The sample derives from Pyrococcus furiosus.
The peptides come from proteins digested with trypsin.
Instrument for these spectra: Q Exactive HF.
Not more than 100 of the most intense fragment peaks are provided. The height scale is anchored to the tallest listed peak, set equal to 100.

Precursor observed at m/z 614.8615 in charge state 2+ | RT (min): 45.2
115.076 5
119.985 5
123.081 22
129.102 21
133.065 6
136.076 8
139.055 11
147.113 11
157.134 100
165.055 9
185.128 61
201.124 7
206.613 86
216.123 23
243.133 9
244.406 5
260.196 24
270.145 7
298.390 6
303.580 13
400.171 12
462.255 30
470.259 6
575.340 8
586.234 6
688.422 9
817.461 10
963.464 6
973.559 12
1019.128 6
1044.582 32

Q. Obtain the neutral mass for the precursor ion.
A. 1227.708 Da, the result of (m/z minus 1.00728) times 2.

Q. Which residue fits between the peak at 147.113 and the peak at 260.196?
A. Subtraction gives 113.083, which matches the residue mass of leucine or isoleucine (L/I) (113.084).

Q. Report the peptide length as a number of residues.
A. 12 residues long.

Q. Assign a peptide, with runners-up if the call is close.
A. ALAGVELLSDLK (confidence 99%)

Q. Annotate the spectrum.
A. y1-H2O at 129.102, y1 at 147.113, a2 at 157.134, b2 at 185.128, int LS at 201.124, int EL at 243.133, y2 at 260.196, y4 at 462.255, y5 at 575.340, y6 at 688.422, y7 at 817.461, y9 at 973.559, y10 at 1044.582